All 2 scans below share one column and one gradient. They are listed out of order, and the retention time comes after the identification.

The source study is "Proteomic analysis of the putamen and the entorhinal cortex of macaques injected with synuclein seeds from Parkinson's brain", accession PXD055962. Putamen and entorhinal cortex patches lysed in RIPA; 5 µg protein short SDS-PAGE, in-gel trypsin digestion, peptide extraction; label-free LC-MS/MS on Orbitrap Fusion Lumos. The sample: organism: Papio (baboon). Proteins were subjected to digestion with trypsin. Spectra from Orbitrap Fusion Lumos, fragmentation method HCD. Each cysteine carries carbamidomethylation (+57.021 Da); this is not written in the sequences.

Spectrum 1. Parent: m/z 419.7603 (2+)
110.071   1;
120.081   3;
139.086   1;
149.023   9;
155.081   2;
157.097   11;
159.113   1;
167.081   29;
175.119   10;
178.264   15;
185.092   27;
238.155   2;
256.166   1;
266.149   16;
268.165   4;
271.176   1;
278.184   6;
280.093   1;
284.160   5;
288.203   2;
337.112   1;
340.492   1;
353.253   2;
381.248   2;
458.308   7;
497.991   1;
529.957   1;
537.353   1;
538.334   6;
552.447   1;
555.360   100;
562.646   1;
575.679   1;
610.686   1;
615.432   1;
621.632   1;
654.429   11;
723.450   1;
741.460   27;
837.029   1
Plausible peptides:
- PSVPGLLR, probability 99%
Fragment annotation: 175.12 is y1, 288.20 is y2, 458.31 is y4, 555.36 is y5, 278.18 is y5++, 654.43 is y6, 741.46 is y7, 185.09 is b2, 284.16 is b3, 271.18 is y2-NH3, 538.33 is y5-NH3, 723.45 is y7-H2O, 167.08 is b2-H2O, 266.15 is b3-H2O, 157.10 is a2, 256.17 is a3, 155.08 is int(PG), 268.17 is int(PGL), 381.25 is int(PGLL)
tR = 61.9 min

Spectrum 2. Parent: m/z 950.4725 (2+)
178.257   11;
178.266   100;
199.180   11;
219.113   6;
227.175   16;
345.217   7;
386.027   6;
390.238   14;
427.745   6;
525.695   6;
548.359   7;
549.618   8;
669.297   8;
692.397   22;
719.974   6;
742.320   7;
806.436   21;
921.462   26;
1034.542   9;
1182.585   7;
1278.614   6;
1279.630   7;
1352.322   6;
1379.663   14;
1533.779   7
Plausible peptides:
- ILYMTDEIN[+0.9840]NPSFTIK, probability 98%
Fragment annotation: 692.40 is y6, 806.44 is y7, 921.46 is y8, 1034.54 is y9, 1278.61 is y11, 1379.66 is y12, 227.18 is b2, 390.24 is b3, 199.18 is a2
tR = 71.0 min